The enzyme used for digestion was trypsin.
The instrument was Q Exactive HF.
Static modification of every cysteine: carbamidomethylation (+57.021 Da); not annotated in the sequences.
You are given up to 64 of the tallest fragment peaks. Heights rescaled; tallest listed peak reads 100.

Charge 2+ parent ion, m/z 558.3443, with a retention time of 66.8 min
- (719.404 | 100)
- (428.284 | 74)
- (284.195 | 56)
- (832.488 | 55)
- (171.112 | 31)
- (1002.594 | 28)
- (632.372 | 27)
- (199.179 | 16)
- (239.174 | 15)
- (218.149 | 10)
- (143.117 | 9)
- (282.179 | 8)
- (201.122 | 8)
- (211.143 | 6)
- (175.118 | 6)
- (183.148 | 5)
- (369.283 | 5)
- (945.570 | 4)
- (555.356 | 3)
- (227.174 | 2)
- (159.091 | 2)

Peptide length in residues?
Residue count: 11.

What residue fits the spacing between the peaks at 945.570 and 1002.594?
That is a gap of 57.024, so it matches glycine (G) (residue mass 57.021).

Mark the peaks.
218.149 = y2 +AK; 428.284 = y4 +PL; 632.372 = y6 +GF; 719.404 = y7 +S; 832.488 = y8 +L; 945.570 = y9 +L; 1002.594 = y10 +G; 171.112 = b2 +IG; 284.195 = b3 +L; 201.122 = y2-NH3; 143.117 = a2; 183.148 = internal-PL-CO; 199.179 = internal-LL-CO; 211.143 = internal-PL; 227.174 = internal-LL; 282.179 = internal-PLA

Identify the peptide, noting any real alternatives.
IGLLSGFPLAK 99%